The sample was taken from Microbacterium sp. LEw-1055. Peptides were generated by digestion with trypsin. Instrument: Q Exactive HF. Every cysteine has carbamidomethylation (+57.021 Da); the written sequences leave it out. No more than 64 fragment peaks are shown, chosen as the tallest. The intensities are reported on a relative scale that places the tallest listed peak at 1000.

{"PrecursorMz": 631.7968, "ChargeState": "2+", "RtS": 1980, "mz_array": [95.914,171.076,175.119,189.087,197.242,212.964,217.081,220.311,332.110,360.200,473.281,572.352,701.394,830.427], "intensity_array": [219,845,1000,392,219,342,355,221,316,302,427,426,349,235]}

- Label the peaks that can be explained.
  {"y1+": 175.119, "y3+": 360.200, "y4+": 473.281, "y5+": 572.352, "y6+": 701.394, "y7+": 830.427, "b2+": 217.081, "b3+": 332.110, "a2+": 189.087}

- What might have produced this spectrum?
  TDDTEEVIANR, 99%

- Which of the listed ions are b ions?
  b2 and b3.